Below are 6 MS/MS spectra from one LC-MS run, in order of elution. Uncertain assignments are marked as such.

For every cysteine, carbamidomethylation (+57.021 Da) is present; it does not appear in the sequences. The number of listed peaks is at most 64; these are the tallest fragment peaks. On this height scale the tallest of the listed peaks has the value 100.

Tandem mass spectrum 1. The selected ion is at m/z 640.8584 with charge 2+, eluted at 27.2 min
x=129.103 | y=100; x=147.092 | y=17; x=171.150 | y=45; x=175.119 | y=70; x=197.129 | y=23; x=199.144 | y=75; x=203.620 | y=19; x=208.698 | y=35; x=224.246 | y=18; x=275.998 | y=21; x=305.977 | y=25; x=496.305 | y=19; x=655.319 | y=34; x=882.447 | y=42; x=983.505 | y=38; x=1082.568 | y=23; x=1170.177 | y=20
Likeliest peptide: VVVTNLNGHTAR
Conf.: fairly high
Protein: Elongator complex protein 2 (ELP2, Q6IA86); Observed mass: 1279.702 Da
Peak identities:
ion	m/z
y1	175.119
y6	655.319
y8	882.447
y9	983.505
y10	1082.568
b2	199.144
a2	171.150

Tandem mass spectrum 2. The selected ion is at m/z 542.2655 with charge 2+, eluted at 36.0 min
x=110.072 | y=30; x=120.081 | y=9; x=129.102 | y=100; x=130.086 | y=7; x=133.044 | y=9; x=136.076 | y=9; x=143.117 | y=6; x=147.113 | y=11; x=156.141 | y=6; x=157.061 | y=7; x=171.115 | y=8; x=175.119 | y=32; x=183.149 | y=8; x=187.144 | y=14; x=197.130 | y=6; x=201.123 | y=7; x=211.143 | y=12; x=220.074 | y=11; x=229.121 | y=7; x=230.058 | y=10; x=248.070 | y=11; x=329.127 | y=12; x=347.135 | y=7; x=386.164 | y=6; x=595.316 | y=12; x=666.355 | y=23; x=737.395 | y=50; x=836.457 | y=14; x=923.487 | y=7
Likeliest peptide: CSVAAYVSAR
Conf.: high
Protein: Insulin receptor (INSR, P06213); Observed mass: 1082.516 Da
Peak identities:
ion	m/z
y1	175.119
y5	595.316
y6	666.355
y7	737.395
y8	836.457
y9	923.487
b2	248.070
b3	347.135
b2-H2O	230.058
b3-H2O	329.127
a1	133.044
a2	220.074
Imm-Y	136.076

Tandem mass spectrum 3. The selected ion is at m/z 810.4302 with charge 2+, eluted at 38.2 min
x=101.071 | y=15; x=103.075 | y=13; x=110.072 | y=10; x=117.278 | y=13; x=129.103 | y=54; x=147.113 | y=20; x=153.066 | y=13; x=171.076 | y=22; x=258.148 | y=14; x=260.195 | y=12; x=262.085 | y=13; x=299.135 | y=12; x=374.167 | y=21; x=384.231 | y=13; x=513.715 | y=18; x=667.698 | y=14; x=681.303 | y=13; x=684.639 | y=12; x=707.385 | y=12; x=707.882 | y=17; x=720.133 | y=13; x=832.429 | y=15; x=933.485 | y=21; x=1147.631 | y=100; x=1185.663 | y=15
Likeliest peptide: STQGVTLTDLKEAEK
Conf.: fairly high
Protein: Protein phosphatase 1 regulatory subunit 12C (PPP1R12C, Q9BZL4); Observed mass: 1618.846 Da
Peak identities:
ion	m/z
y1	147.113
y7	832.429
y8	933.485
y10	1147.631
b4	374.167
y1-H2O	129.103
y2-H2O	258.148
y13-H2O++	707.385
y13-NH3++	707.882
b2-H2O	171.076
b3-H2O	299.135
Imm-Q	101.071

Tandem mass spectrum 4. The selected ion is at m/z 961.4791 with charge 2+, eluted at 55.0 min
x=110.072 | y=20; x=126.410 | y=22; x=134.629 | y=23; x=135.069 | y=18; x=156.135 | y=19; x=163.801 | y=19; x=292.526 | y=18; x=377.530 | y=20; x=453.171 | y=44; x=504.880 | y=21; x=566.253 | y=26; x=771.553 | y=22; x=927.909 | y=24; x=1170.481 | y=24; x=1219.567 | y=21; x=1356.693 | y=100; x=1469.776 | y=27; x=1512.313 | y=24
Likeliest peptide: ADEHILELEAEELAPSR
Conf.: low
Observed mass: 1920.944 Da
Peak identities:
ion	m/z
y12	1356.693
y13	1469.776
b4	453.171
b5	566.253
Imm-H	110.072

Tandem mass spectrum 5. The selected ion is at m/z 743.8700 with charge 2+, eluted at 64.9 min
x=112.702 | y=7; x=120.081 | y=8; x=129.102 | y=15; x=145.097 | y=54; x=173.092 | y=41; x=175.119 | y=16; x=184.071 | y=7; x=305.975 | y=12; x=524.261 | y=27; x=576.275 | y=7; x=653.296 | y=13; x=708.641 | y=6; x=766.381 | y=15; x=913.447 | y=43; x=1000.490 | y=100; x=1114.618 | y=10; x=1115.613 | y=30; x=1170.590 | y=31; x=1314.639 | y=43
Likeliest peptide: TAGSGLSFLEWYR
Conf.: high
Protein: Cytosolic phospholipase A2 zeta (PLA2G4F, Q68DD2); Observed mass: 1485.725 Da
Peak identities:
ion	m/z
y1	175.119
y3	524.261
y4	653.296
y5	766.381
y6	913.447
y7	1000.490
y9	1170.590
y11	1314.639
b2	173.092
a2	145.097
Imm-F	120.081

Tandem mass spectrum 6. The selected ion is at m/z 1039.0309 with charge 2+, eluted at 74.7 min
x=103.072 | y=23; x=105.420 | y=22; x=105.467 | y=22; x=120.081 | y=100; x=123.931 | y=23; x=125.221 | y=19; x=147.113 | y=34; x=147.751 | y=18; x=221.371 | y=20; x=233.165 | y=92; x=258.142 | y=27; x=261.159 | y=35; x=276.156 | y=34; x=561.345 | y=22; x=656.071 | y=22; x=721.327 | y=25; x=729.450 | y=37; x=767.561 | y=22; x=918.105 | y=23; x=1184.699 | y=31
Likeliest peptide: FLEDEMQNEIVVQLLEK
Conf.: fairly high
Protein: V-type proton ATPase 116 kDa subunit a 4 (ATP6V0A4, Q9HBG4); Observed mass: 2076.047 Da
Peak identities:
ion	m/z
y1	147.113
y2	276.156
y6	729.450
y10	1184.699
b2	261.159
y2-H2O	258.142
a2	233.165
Imm-F	120.081

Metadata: The sample derives from Homo sapiens. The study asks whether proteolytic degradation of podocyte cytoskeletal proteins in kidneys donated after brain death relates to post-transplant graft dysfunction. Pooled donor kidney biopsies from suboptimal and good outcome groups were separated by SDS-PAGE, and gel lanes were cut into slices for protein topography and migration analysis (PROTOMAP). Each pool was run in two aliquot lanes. The sample: run type: fraction series; material: kidney cortex biopsy, pooled; fraction: gel slice 08. The digestion used trypsin. The instrument was Q Exactive HF.